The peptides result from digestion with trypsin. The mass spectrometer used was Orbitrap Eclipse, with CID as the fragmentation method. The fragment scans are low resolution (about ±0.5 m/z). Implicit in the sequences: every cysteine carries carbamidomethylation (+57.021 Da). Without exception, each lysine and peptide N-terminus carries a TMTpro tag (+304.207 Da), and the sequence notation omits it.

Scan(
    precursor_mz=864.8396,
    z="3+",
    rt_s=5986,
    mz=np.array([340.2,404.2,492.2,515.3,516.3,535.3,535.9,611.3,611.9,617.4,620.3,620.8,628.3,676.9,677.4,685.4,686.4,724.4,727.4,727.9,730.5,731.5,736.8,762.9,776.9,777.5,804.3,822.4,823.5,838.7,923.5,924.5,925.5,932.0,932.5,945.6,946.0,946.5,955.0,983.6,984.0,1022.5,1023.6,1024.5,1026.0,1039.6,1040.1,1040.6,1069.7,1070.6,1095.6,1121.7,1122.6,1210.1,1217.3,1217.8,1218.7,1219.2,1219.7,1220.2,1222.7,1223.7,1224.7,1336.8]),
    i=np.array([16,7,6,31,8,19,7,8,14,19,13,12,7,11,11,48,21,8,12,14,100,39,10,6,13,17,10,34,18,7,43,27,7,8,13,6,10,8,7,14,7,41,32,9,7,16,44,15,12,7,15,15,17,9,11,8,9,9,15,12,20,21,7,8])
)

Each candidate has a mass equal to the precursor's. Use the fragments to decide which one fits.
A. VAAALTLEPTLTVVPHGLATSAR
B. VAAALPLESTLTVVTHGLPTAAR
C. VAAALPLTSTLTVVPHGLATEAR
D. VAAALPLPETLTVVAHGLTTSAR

Choose B, VAAALPLESTLTVVTHGLPTAAR. Matches among the b and y ions: 7 for A, 21 for B, 9 for C and 8 for D.

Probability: 0.99
Assigned peaks: 730.5 b5, 685.4 y7, 1040.1 b18++, 923.5 y9, 1022.5 y10, 731.5 b5 isotope, 822.4 y8, 1023.6 y10 isotope, 515.3 y5, 924.5 y9 isotope, 686.4 y7 isotope, 1222.7 y12, 617.4 b4, 823.5 y8 isotope, 1121.7 y11, 1095.6 y22++, 983.6 b17++, 611.9 y12++, 932.5 y18++, 727.4 b12-H2O++, 1069.7 b8, 676.9 b11-H2O++, 1210.1 b22++, 516.3 y5 isotope, 611.3 y6-NH3, 1070.6 b8 isotope, 404.2 b1, 628.3 y6, 945.6 b16-H2O++, 762.9 y15++